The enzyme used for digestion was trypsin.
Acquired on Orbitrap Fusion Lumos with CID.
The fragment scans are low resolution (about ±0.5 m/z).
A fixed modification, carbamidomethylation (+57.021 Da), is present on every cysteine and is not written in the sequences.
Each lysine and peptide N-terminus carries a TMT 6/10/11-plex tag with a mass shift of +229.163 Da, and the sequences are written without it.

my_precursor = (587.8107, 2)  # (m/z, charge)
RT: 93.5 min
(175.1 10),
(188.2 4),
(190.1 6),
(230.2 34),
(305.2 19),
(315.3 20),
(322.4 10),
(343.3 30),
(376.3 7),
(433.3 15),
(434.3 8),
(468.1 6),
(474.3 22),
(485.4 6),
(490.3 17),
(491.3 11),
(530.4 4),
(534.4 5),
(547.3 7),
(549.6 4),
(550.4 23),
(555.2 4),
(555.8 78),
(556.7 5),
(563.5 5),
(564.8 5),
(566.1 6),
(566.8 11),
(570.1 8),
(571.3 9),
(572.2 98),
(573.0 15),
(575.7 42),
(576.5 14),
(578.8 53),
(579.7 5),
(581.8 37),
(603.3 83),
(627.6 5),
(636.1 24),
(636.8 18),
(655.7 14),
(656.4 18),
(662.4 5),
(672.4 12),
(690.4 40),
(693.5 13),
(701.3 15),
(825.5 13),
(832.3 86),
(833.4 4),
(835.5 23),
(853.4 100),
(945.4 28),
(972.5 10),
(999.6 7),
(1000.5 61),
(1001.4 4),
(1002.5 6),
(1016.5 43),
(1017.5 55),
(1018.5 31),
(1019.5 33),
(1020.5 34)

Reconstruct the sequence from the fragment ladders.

The precursor has m/z 587.8107 and charge 2+, which gives a neutral mass of 1173.607 Da.

Reading the y ions from the C-terminus, with water plus a proton (19.018) as the start:
y1 175.1: +156.1 = R
y3 485.4: +310.3 = perhaps F + Y, or M(+15.99) + Y (order unknown)
y4 572.2: +86.8 = S
y5 701.3: +129.1 = E
y6 832.3: +131.0 = M
From the last y ion up to MH+: 342.3 = L/I with the terminal +229.16

b ladder from the N-terminus, baseline proton = 1.007:
b1 343.3: +342.3 = L/I with the terminal +229.16
b2 474.3: +131.0 = M
b3 603.3: +129.0 = E
b4 690.4: +87.1 = S
b5 853.4: +163.0 = Y
b6 1000.5: +147.1 = F
Going from the last b ion to the whole peptide (MH+ minus water): 156.1 = R

matched_peptide = IMESYFR; calculated_mass = 1173.606 Da. Caveat: nothing in these steps tells L from I.

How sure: 99%
Peaks accounted for: y1 = 175.1, y2-NH3 = 305.2, a1 = 315.3, b1 = 343.3, y3-NH3 = 468.1, b2 = 474.3, y3 = 485.4, y4-NH3 = 555.2, y4 = 572.2, parent-H2O++ = 578.8, b3 = 603.3, a4 = 662.4, b4-H2O = 672.4, b4 = 690.4, y5 = 701.3, a5 = 825.5, y6 = 832.3, y6 isotope = 833.4, b5-H2O = 835.5, b5 = 853.4, a6 = 972.5, b6 = 1000.5, b6 isotope = 1001.4